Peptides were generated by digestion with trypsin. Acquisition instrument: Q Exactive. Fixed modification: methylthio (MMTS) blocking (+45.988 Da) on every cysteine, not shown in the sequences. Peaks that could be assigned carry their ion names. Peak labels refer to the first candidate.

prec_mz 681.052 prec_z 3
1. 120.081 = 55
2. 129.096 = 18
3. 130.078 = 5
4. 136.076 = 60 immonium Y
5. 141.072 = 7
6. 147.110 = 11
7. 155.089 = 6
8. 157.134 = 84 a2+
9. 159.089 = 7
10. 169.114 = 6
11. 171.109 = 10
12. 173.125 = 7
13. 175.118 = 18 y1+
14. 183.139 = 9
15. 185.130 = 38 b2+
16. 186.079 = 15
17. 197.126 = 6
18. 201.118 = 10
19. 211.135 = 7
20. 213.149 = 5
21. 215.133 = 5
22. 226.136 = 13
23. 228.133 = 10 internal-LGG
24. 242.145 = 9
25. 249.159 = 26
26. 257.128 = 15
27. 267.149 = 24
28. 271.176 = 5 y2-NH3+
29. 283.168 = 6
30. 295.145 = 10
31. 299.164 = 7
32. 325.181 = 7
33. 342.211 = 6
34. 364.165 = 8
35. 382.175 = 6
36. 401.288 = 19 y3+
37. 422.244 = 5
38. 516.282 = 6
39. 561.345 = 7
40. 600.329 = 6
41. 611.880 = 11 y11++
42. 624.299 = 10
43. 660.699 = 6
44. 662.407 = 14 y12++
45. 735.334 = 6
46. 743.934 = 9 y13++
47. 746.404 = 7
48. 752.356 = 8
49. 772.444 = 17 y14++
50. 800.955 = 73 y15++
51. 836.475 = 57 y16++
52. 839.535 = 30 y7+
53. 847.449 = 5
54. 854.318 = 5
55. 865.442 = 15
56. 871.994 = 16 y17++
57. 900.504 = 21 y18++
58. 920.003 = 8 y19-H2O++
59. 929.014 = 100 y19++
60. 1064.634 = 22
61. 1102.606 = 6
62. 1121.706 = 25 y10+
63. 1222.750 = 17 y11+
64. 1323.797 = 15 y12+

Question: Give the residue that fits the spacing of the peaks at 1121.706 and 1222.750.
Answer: Spacing 101.044 -> threonine (T), residue mass 101.048.

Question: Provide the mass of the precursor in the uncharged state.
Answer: In daltons, 2040.134, from (m/z − 1.00728) × 3.

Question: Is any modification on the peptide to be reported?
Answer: No, none.

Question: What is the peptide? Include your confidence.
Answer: ALGGAAGGYTTGPKPLIDLLR
Reliability: 0.99
Alternatives: -